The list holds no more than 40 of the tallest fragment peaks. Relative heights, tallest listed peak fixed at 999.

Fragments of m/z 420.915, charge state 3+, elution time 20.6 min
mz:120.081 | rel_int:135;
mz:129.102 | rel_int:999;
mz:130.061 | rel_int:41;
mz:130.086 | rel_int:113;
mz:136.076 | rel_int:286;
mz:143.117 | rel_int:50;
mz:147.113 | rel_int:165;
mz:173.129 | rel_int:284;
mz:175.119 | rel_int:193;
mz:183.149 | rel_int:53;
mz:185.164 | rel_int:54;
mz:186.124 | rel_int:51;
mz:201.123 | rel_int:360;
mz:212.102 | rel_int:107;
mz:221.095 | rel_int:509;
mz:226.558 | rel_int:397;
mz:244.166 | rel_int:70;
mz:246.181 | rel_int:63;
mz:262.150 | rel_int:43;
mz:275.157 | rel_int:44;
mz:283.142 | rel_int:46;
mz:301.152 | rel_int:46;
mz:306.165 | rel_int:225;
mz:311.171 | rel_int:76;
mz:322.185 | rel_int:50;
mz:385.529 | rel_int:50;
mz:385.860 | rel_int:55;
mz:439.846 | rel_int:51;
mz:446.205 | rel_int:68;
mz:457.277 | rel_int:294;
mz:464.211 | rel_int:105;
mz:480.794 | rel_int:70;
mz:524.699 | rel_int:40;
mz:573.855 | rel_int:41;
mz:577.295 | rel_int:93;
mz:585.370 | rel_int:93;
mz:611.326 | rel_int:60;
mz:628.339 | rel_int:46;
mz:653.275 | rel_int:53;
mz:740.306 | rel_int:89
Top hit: DGKYIVKPNVK, probability 99%
Explained intensity: 44%
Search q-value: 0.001
Protein match: protein-glutamate O-methyltransferase (CBS1_04440, A0ABX5QRG7)
Position in protein: 193-203
Organism: Fervidobacterium changbaicum
Observed mass: 1259.723 Da
Order not fixed by the main ion series: D1-K3, P8-N9
Labelled peaks:
147.113: y1
246.181: y2
457.277: y4
585.370: y5
480.794: y8^2
301.152: b3
464.211: b4
577.295: b5
129.102: y1-H2O
130.086: y1-NH3
283.142: b3-H2O
446.205: b4-H2O
311.171: int. PNV
136.076: immonium Y

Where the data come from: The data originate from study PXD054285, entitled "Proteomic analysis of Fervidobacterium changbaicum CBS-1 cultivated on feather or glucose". The sample under study is from Fervidobacterium changbaicum. Experimental condition: strain: CBS-1; genome: CP026721. Cleaved with trypsin. Acquired on Orbitrap Exploris 480.